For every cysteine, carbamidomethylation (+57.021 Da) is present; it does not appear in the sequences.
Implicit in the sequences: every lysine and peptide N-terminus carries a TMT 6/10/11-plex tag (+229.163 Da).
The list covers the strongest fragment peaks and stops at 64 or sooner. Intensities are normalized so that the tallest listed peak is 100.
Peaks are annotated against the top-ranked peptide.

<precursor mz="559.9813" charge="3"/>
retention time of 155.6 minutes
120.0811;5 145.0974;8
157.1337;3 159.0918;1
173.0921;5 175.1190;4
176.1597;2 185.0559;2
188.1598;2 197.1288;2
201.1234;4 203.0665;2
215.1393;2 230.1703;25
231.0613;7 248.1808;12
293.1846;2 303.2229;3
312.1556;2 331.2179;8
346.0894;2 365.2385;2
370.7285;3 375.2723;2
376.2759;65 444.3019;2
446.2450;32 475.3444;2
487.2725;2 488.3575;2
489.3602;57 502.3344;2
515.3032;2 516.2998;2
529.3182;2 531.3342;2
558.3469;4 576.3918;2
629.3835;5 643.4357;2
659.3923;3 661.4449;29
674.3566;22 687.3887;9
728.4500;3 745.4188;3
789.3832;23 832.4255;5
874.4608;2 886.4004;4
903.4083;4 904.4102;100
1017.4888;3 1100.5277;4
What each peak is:
145.0974  int(TA-CO)
173.0921  int(TA)
197.1288  int(IT-H2O)
203.0665  int(DD-CO)
215.1393  int(IT)
230.1703  whole tag
231.0613  int(DD)
303.2229  a1
331.2179  b1
346.0894  int(DDD)
376.2759  y1
446.2450  b2
489.3602  y2
531.3342  a3
643.4357  y4-H2O
661.4449  y4
674.3566  b4
789.3832  b5
886.4004  b6-H2O
904.4102  b6
1017.4888  b7
1100.5277  b8-H2O
Candidates:
#1 TDLDDDITALK (prob. 99%)
Formula: C67[13C]8H126N14[15N]2O26
Calculated mass: 1676.9238 Da
Mass error: -1.0 ppm
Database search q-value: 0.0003
Taxon: Homo sapiens
Order not shown by the fragments: L3-D4, T8-A9

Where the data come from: The specimen is from Homo sapiens. Sample conditions: material: lung tissue; clinical group: never-smoker lung adenocarcinoma without EGFR or ALK alteration; extract: tryptic peptides, high-pH reversed-phase fraction, global proteome; fraction: 21. Peptides were generated by digestion with trypsin. Mass spectrometer: Q Exactive. Fragmentation method: HCD.